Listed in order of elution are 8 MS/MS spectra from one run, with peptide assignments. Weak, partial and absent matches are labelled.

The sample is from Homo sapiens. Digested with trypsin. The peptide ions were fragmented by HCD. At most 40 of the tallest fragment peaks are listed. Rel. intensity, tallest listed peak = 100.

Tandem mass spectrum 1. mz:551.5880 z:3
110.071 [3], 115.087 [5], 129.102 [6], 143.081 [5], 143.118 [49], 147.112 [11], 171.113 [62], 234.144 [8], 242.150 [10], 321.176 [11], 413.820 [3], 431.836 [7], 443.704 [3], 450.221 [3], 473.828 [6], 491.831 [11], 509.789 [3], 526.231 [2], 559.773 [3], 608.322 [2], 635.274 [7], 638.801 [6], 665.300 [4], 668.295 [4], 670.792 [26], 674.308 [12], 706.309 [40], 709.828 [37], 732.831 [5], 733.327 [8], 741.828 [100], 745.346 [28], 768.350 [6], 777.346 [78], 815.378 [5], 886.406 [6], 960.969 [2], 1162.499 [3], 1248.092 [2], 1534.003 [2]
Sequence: VAAAASRGADDAM(ox)ESSK 99%
Calculated monoisotopic mass: 1651.7472 Da
Backbone bonds with an ion: 10 of 16
Taxon: Homo sapiens
Assigned peaks: int. AA-CO at 115.09; y1-H2O at 129.10; int. AA at 143.08; a2 at 143.12; y1 at 147.11; b2 at 171.11; y2 at 234.14; b3 at 242.15; y3 at 321.18; y4 at 450.22; y12(2+) at 635.27; y6 at 668.30; y13(2+) at 670.79; y14-CH4SO(2+) at 674.31; y14(2+) at 706.31; y15-CH4SO(2+) at 709.83; y15-H2O(2+) at 732.83; y15-H2O(2+)+i at 733.33; y15(2+) at 741.83; y16-CH4SO(2+) at 745.35; y16-H2O(2+) at 768.35; y16(2+) at 777.35

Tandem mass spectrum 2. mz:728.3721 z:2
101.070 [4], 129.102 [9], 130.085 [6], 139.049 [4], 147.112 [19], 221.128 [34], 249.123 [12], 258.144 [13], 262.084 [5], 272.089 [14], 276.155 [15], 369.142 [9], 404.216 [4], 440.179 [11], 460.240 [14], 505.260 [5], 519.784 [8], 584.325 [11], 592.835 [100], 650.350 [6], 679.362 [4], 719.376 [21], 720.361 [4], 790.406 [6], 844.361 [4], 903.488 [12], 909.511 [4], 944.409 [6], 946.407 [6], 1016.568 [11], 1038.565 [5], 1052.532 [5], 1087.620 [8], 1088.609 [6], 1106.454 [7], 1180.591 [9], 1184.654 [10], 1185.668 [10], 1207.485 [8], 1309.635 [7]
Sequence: (ac)-GGDPALIRETQEK 99%
Calculated monoisotopic mass: 1454.7365 Da
Backbone bonds with an ion: 10 of 12
Taxon: Homo sapiens
Assigned peaks: immonium Q at 101.07; y1-H2O at 129.10; y1-NH3 at 130.09; b2-H2O at 139.05; y1 at 147.11; y2-H2O at 258.14; b3 at 272.09; y2 at 276.16; b4 at 369.14; y3 at 404.22; b5 at 440.18; y4 at 505.26; y10-NH3(2+) at 584.33; y10(2+) at 592.84; y11(2+) at 650.35; parent-H2O(2+) at 719.38; y6 at 790.41; y7 at 903.49; y8 at 1016.57; b10 at 1052.53; y9 at 1087.62; b11 at 1180.59; y10 at 1184.65; b12 at 1309.64

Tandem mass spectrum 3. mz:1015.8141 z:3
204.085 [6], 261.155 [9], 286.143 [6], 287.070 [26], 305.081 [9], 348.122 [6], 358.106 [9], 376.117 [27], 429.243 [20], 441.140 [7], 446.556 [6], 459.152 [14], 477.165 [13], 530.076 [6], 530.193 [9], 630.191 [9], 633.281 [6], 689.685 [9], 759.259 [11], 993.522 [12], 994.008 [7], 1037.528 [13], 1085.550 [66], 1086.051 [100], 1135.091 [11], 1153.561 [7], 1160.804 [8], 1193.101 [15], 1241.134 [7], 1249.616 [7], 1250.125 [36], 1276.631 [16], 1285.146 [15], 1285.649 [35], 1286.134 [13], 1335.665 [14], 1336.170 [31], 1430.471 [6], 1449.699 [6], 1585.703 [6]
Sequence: (ac)-M(ox)DATANDVPSPYEVRGFPTIYFSPANK 90%
Calculated monoisotopic mass: 3044.4226 Da
Backbone bonds with an ion: 9 of 26
Taxon: Homo sapiens
Assigned peaks: y2 at 261.16; b2-H2O at 287.07; b2 at 305.08; a3 at 348.12; b3-H2O at 358.11; b3 at 376.12; y4 at 429.24; b4-H2O at 459.15; b4 at 477.17; b5-H2O at 530.19; b7-H2O at 759.26; y17(2+) at 993.52; y19(2+) at 1085.55; y19(2+)+i at 1086.05; y20(2+) at 1135.09; y22(2+) at 1249.62; y23-NH3(2+) at 1276.63; y23(2+) at 1285.15; y23(2+)+i at 1285.65; y24(2+) at 1335.67; y24(2+)+i at 1336.17

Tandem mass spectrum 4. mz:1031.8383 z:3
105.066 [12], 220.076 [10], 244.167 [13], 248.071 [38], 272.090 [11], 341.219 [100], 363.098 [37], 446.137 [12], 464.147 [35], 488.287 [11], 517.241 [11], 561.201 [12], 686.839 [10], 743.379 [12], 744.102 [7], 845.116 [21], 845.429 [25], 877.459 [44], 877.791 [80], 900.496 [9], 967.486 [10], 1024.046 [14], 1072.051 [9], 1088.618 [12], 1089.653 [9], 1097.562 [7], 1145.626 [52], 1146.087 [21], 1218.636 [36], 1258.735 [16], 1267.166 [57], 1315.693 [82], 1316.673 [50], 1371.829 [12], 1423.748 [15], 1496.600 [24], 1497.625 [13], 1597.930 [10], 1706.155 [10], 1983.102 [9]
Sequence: SC(cam)DTPPPC(cam)PRC(cam)PAPELLGGPSVFLFPPK 90%
Calculated monoisotopic mass: 3092.4922 Da
Backbone bonds with an ion: 13 of 27
Taxon: Homo sapiens
Assigned peaks: a2 at 220.08; y2 at 244.17; b2 at 248.07; y3 at 341.22; b3 at 363.10; b4-H2O at 446.14; b4 at 464.15; y4 at 488.29; b5 at 561.20; y10 at 1088.62; y11 at 1145.63; y22(2+) at 1218.64; y12 at 1258.74; y23(2+) at 1267.17; y24(2+) at 1315.69; y13 at 1371.83; y26(2+) at 1423.75; b13 at 1496.60; y15 at 1597.93

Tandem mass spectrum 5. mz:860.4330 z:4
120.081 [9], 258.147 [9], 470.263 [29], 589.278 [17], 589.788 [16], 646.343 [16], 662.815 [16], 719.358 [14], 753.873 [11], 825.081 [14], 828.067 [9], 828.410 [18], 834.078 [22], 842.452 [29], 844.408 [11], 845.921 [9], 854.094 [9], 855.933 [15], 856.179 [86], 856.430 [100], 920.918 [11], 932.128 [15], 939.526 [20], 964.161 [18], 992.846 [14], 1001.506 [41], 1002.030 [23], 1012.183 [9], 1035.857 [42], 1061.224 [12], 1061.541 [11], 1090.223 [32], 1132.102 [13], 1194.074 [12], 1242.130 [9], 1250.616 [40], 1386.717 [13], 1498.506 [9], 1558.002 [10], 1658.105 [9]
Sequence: (ac)-KYEGGRELSDFISYLQREATNPPVIQEEK 90%
Calculated monoisotopic mass: 3437.7103 Da
Backbone bonds with an ion: 10 of 28
Taxon: Homo sapiens
Assigned peaks: immonium F at 120.08; y2-H2O at 258.15; y8(2+) at 470.26; b10(2+) at 589.28; y5 at 646.34; b11(2+) at 662.82; b12(2+) at 719.36; b13-H2O(2+) at 753.87; b21(3+) at 834.08; b14(2+) at 844.41; parent-H2O(4+) at 855.93; parent-NH3(4+) at 856.18; parent-NH3(4+)+i at 856.43; y8 at 939.53; y26(3+) at 992.85; b26(3+) at 1012.18; y27(3+) at 1035.86; y28(3+) at 1090.22; b21(2+) at 1250.62

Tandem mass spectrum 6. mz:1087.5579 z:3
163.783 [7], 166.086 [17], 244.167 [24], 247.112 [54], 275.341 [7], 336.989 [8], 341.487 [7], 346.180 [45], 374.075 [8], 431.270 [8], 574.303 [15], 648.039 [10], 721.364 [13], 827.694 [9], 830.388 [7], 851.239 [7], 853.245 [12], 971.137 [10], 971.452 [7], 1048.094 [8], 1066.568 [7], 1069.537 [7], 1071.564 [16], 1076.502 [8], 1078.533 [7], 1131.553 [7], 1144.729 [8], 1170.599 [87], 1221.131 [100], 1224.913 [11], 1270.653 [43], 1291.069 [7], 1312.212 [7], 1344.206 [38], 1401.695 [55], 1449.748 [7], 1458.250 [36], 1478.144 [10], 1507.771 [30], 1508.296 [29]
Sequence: VM(ox)VLDFVTPTPLGTRWGLGGTC(cam)VNVGC(cam)IPK 90%
Calculated monoisotopic mass: 3259.6556 Da
Backbone bonds with an ion: 9 of 29
Taxon: Homo sapiens
Assigned peaks: y2 at 244.17; b2 at 247.11; b3 at 346.18; y5 at 574.30; b6 at 721.36; y20(2+) at 1071.56; y22(2+) at 1170.60; y23(2+) at 1221.13; y24(2+) at 1270.65; b25(2+) at 1344.21; y26(2+) at 1401.70; y27-NH3(2+) at 1449.75; y27(2+) at 1458.25; y28(2+) at 1507.77

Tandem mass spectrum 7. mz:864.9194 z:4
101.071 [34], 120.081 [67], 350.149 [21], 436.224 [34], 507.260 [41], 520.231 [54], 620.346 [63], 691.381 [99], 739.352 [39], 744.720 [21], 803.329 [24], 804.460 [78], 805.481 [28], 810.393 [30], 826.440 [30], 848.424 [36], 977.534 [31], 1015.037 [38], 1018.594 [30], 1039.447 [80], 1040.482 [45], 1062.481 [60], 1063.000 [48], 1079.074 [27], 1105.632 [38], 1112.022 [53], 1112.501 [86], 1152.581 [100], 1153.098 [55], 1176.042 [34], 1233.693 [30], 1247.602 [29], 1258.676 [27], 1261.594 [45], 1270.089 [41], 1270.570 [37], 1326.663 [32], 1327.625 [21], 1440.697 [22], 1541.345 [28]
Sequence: PHDIFEANDLFENTNHTQVQSTLLALASMAK via the M+1 peak 55% / PHDIFEANDLFENTN(deam)HTQVQSTLLALASMAK 15% / PHDIFEANDLFEN(deam)TNHTQVQSTLLALASMAK 10% / PHDIFEANDLFENTNHTQ(deam)VQSTLLALASMAK 5%
Taxon: Homo sapiens
Assigned peaks for the leading candidate: immonium Q at 101.07; immonium F at 120.08; b3 at 350.15; y4 at 436.22; y5 at 507.26; b9(2+) at 520.23; y6 at 620.35; y7 at 691.38; b6 at 739.35; y8 at 804.46; b7 at 810.39; y10 at 1018.59; b9 at 1039.45; b18(2+) at 1062.48; y11 at 1105.63; b19(2+) at 1112.02; y21(2+) at 1152.58; b20(2+) at 1176.04; y12 at 1233.69; b22(2+) at 1270.09

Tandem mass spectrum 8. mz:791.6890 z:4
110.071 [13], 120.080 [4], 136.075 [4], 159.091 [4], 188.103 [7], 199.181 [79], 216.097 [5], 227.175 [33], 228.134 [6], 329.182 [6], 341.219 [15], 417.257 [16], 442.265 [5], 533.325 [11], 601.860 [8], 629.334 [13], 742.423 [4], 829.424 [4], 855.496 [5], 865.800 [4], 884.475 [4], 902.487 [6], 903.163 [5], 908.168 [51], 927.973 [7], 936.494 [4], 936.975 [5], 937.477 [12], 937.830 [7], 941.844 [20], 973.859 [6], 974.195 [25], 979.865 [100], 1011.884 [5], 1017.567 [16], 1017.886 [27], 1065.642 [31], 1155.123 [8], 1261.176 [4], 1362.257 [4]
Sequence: IINTPEVVRVYIGSFWSHPLLIPDNRK 90%
Calculated monoisotopic mass: 3162.7342 Da
Backbone bonds with an ion: 10 of 26
Taxon: Homo sapiens
Assigned peaks: immonium H at 110.07; immonium F at 120.08; immonium Y at 136.08; immonium W at 159.09; int. NT-CO at 188.10; a2 at 199.18; int. NT at 216.10; b2 at 227.18; int. IN at 228.13; int. INT at 329.18; b3 at 341.22; y3 at 417.26; b4 at 442.27; y9(2+) at 533.33; y10(2+) at 601.86; y5 at 629.33; y6 at 742.42; y7 at 855.50; y23(3+) at 908.17; y24(3+) at 941.84; y25(3+) at 979.87; y26(3+) at 1017.57; y9 at 1065.64; b20(2+) at 1155.12